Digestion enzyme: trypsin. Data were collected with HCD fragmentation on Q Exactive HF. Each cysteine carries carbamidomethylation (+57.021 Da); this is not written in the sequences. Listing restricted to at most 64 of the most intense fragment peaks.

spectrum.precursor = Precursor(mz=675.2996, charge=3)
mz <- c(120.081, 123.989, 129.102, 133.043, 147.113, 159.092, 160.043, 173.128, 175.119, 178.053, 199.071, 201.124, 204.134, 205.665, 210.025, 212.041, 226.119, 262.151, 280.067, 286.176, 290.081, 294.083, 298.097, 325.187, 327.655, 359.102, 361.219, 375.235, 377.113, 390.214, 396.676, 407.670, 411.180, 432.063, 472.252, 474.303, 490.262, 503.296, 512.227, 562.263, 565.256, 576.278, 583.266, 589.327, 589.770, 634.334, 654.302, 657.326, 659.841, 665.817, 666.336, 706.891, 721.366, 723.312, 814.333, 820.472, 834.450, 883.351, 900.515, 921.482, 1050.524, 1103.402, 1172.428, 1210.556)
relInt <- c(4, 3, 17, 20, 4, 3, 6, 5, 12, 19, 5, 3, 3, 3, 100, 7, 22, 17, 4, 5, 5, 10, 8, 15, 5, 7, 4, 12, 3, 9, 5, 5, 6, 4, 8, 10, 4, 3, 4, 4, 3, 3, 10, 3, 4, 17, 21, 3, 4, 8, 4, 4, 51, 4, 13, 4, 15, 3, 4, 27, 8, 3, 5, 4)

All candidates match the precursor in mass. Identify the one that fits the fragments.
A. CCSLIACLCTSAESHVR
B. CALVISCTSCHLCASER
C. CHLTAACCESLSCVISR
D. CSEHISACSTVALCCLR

It's C: CHLTAACCESLSCVISR. Matched b and y ions stand at 1 for A, 1 for B, 19 for C and 2 for D.

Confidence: 0.99
Fragment assignments: a1 133.043, SL-CO internal 173.128, y1 175.119, SL internal 201.124, y2 262.151, LTA internal 286.176, CE internal 290.081, b2 298.097, b6 2+ 327.655, CES-H2O internal 359.102, y3 375.235, CES internal 377.113, b7 2+ 407.670, b3 411.180, y4 474.303, b4 512.227, b5-H2O 565.256, b5 583.266, y5 634.334, b6 654.302, y6 721.366, b7 814.333, y7 834.450, y8 921.482, y9 1050.524, b9 1103.402, b10-H2O 1172.428, y10 1210.556